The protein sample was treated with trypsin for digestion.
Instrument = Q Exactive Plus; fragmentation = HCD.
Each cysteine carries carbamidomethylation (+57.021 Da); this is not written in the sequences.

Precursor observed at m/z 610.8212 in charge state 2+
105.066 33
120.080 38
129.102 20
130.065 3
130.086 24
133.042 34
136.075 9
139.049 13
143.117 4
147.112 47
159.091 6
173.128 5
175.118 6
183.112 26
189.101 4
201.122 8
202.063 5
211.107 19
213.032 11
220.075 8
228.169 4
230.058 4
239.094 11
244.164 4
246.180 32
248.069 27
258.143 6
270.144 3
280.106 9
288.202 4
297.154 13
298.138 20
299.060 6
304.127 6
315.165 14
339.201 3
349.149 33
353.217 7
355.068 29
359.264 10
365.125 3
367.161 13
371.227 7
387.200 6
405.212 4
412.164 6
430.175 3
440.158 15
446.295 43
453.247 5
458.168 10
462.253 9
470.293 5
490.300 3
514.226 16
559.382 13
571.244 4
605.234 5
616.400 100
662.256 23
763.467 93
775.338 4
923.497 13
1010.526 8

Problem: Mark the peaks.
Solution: imm(F) 120.080 | y1-H2O 129.102 | y1-NH3 130.086 | imm(C(cam)) 133.042 | y1 147.112 | internal-LS-CO 173.128 | a2 183.112 | internal-LS 201.122 | b2 211.107 | internal-SC-CO 220.075 | y2-H2O 228.169 | internal-SC-H2O 230.058 | y2 246.180 | internal-SC 248.069 | internal-GLS 258.143 | a3 270.144 | b3 298.138 | y3 359.264 | internal-CFG 365.125 | internal-GLSL 371.227 | internal-FGLS 405.212 | a4 430.175 | b4-H2O 440.158 | y4 446.295 | y8-H2O++ 453.247 | b4 458.168 | y8++ 462.253 | y5 559.382 | b5 605.234 | y6 616.400 | b6 662.256 | y7 763.467 | b7 775.338 | y8 923.497 | y9 1010.526

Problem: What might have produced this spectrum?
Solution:
* (pyro)-QVSCFGLSLVK 99%

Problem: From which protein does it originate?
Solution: phosphoenolpyruvate carboxylase (AXG93_2442s1010, A0A176VE82), residues 706 to 716.

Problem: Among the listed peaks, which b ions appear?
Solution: b2, b3, b4, b5, b6 and b7.

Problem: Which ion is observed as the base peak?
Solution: That's y6 at m/z 616.400, in other words the last 6 residues (GLSLVK), charge 1+.

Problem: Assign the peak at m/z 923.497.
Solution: m/z 923.497 is identified as y8, representing the last 8 residues (CFGLSLVK), charge 1+.